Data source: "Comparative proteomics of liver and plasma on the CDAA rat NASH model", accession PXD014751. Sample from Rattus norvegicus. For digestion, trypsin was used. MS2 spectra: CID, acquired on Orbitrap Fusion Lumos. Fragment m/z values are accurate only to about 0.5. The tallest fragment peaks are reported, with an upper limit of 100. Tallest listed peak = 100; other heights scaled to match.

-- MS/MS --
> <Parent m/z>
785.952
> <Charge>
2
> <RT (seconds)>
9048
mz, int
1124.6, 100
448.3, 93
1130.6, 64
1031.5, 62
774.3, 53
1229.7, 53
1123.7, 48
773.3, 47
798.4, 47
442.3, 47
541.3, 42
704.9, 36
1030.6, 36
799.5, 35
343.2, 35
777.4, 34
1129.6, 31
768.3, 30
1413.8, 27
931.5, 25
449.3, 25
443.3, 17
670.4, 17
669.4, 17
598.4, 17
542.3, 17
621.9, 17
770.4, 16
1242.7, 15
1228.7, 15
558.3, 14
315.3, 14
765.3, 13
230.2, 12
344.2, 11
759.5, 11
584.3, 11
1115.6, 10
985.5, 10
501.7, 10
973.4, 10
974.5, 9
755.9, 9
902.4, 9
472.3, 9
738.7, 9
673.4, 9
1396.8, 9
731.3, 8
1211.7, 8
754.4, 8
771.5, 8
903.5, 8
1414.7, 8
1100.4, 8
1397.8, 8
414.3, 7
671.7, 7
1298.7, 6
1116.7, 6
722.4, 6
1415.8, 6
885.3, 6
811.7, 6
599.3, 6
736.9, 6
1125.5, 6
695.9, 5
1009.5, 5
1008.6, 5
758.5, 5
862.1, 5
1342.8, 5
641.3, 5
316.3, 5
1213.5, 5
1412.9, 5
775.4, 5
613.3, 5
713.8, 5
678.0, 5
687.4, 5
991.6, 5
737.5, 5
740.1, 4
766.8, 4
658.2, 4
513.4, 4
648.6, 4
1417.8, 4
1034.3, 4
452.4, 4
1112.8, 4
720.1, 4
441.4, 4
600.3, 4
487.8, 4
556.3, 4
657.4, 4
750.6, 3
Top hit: [+229.1629]-LVVGAEPLDSSVR (prob. 99%)
Modifications: a TMT 6/10/11-plex tag on the N-terminus; Calculated mass: 1569.8929 Da; Explained intensity: 41%; Cleavages seen: 9 of 12; Source protein: Haloacid dehalogenase-like hydrolase domain-containing protein 3 (Hdhd3, A6J7V3); Specificity: one end was not made by the enzyme
Fragment ions:
315.3 → a_1
343.2 → b_1
414.3 → a_2
442.3 → b_2
443.3 → b_2 isotope
448.3 → y_4
449.3 → y_4 isotope
513.4 → a_3
541.3 → b_3
542.3 → b_3 isotope
598.4 → b_4
599.3 → b_4 isotope
641.3 → a_5
658.2 → y_6-18
669.4 → b_5
770.4 → a_6
773.3 → y_7
798.4 → b_6
885.3 → y_8-17
902.4 → y_8
973.4 → y_9
1008.6 → b_8
1030.6 → y_10
1123.7 → b_9
1129.6 → y_11
1211.7 → y_12-17
1228.7 → y_12
1396.8 → b_12
1397.8 → b_12 isotope